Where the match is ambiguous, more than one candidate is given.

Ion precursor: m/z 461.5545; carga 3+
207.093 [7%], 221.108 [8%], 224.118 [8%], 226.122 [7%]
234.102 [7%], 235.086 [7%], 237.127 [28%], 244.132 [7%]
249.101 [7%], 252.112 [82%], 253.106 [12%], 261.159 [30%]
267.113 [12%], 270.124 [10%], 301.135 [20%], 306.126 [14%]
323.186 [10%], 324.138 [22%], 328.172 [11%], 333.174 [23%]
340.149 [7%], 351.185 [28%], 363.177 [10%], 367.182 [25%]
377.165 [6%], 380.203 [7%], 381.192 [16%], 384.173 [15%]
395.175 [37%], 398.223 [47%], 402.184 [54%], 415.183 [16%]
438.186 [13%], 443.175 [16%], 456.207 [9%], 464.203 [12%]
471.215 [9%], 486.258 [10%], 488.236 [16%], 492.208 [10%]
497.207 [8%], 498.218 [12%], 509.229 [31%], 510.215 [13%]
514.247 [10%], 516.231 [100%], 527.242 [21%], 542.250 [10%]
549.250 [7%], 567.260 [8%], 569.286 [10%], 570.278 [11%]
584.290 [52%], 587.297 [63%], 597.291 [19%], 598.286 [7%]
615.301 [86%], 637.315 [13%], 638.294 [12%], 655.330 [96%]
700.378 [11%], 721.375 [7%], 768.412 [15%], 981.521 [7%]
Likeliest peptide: TYHNVIAGEHNK [confident]
Modifications: none
Monoisotopic mass: 1381.6739 Da
Error: -23.2 ppm
Bond coverage: 7 of 11
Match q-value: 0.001
Precursor neutral mass: 1381.642 Da
Fragment matches: 224.118 (int HN-28), 237.127 (a2), 244.132 (y2-17), 249.101 (int EH-18), 252.112 (int HN), 261.159 (y2), 267.113 (int EH), 301.135 (int YH), 306.126 (int GEH-18), 324.138 (int GEH), 328.172 (y6^2), 351.185 (int HNV), 381.192 (y3-17), 384.173 (b3-18), 395.175 (int AGEH), 398.223 (y3), 402.184 (b3), 415.183 (int YHN), 438.186 (int GEHN), 488.236 (a4), 498.218 (b4-18), 514.247 (int YHNV), 516.231 (b4), 567.260 (y5-17), 584.290 (y5), 587.297 (a5), 597.291 (b5-18), 598.286 (b5-18 M+1), 615.301 (b5), 637.315 (y6-18), 638.294 (y6-17), 655.330 (y6), 768.412 (y7), 981.521 (y9)

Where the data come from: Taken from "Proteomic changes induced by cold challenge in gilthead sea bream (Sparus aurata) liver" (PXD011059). Species: Sparus aurata. Recorded for this sample: material: liver (pool of three fish); time: t0 (start, 18 °C); medium: experimental feed formulation; setting: recirculating aquaculture system tanks; extract: urea/thiourea/CHAPS protein extract, filter-aided tryptic digest. Proteolysis was carried out with trypsin. The experiment used Q-Tof Ultima as its mass spectrometer.